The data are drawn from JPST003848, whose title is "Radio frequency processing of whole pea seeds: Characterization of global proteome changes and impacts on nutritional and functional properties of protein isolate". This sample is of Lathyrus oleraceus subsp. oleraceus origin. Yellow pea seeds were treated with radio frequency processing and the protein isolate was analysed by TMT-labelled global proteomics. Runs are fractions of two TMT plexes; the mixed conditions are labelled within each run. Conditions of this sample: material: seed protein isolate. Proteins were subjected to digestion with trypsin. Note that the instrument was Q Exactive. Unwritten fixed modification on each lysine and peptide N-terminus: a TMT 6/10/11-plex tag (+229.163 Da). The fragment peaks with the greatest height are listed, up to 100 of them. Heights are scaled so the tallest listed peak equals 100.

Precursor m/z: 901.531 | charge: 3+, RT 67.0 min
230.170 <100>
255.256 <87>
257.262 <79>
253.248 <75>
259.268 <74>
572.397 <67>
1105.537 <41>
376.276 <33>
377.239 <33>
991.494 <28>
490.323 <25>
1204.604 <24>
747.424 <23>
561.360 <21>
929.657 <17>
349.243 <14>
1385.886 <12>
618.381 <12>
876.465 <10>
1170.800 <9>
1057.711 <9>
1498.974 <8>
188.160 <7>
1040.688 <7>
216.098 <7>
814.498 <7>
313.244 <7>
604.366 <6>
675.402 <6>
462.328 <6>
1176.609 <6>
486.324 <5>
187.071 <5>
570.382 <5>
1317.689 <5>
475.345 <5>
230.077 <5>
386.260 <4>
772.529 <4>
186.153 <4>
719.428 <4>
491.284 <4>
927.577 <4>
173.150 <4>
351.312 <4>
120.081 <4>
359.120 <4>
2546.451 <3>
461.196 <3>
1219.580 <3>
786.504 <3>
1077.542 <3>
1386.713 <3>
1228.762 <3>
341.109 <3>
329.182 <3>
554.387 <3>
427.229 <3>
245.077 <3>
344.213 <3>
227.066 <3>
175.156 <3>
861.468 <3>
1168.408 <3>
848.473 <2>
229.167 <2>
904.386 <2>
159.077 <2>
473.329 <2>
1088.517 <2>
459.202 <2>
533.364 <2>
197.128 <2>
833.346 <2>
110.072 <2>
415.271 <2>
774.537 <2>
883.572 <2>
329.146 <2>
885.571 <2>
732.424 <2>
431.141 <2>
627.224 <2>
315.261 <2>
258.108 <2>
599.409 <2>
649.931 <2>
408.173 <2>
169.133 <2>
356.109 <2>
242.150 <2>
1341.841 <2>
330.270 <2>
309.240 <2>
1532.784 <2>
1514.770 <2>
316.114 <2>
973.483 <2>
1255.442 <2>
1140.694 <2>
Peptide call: FLAGEEDNVISQIQKPVK (confidence 99%)
Mods: only the fixed ones; Theoretical neutral mass: 2701.5623 Da; Bonds covered: 17 of 17; Termini: one end was not made by the enzyme; Stretches of unproven order: none
Marked peaks:
y1	376.276
y2	475.345
y3	572.397
y4	929.657
y5	1057.711
y6	1170.800
y7^2	649.931
y8	1385.886
y9	1498.974
b1	377.239
b2	490.323
b3	561.360
b4	618.381
b5	747.424
b6	876.465
b7	991.494
b8	1105.537
b9	1204.604
b10	1317.689
b12	1532.784
y3-H2O	554.387
y5-NH3	1040.688
b7-H2O	973.483
b8-NH3	1088.517
b11-H2O	1386.713
b12-H2O	1514.770
a1	349.243
a2	462.328
a3	533.364
a5	719.428
a6	848.473
a8	1077.542
a9	1176.609
GE-CO internal	159.077
PV-CO internal	169.133
GE internal	187.071
PV internal	197.128
SQ internal	216.098
ED-H2O internal	227.066
DN internal	230.077
QI internal	242.150
ED internal	245.077
AGE internal	258.108
GEE internal	316.114
DNV internal	329.146
ISQ internal	329.182
EDN-H2O internal	341.109
EDN internal	359.120
GEED internal	431.141
QK internal	486.324
IQK internal	599.409
immonium F	120.081
tag ion	230.170